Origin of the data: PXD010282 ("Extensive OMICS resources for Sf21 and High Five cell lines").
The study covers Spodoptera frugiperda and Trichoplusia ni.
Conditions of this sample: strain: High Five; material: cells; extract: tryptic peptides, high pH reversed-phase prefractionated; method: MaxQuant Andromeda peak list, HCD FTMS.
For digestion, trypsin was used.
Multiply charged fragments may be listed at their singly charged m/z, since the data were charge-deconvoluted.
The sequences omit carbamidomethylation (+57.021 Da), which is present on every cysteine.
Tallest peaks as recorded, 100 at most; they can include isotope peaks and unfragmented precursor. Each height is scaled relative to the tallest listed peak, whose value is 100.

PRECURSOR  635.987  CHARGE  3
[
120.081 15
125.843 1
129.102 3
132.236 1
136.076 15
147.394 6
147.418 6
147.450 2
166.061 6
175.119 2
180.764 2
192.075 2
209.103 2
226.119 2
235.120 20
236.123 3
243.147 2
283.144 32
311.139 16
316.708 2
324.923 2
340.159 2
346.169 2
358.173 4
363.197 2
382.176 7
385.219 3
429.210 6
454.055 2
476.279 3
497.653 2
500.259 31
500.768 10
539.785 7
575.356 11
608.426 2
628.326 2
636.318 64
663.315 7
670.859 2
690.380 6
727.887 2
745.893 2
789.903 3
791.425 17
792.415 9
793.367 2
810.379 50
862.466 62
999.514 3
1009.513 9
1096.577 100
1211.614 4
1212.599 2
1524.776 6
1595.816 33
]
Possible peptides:
  FYAANKDPHATDVITSR | 98%
Formula: C84H128N24O27; Matched intensity: 75%; Backbone bonds with an ion: 12 of 16; Protein's organism: Trichoplusia ni; Observed mass: 1904.939 Da
Annotation: y1 175.119, y3 363.197, y4 476.279, y5 575.356, y6 690.380, y7 791.425, y8 862.466, y9 999.514, y9++ 500.259, y10 1096.577, y11 1211.614, y14 1524.776, y15 1595.816, b2 311.139, b3 382.176, b7 810.379, y3-NH3 346.169, y10-H2O++ 539.785, y15-NH3++ 789.903, a2 283.144, int HA 209.103, int PH 235.120, int NK 243.147, int NKD 358.173, int AANK 385.219, int ANKD 429.210, immonium F 120.081, immonium Y 136.076, int PH 13C 236.123